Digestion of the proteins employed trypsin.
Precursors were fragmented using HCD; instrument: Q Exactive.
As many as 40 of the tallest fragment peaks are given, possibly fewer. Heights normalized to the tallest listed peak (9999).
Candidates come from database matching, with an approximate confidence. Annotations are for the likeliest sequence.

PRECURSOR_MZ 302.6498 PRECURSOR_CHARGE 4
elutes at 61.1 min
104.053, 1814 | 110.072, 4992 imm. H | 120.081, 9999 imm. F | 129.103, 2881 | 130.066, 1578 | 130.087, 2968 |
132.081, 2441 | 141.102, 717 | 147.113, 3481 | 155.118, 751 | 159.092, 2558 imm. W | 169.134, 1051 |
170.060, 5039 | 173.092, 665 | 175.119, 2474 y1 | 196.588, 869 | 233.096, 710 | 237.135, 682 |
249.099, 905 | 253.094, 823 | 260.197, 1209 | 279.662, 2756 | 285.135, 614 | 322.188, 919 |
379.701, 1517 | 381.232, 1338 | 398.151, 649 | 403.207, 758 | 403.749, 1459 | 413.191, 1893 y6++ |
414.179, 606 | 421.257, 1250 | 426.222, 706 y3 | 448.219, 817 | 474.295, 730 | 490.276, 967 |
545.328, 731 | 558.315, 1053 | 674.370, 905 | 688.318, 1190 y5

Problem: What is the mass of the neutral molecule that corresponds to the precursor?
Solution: Mass (neutral) 1206.570 Da, computed as (m/z − 1.00728) × 4.

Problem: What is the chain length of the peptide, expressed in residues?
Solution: It has 9 residues.

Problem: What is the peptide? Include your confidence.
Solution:
1. WPVHDFNHR, probability 99%

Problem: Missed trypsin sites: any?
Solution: No, none.

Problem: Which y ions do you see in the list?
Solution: y1, y3, y5 and y6.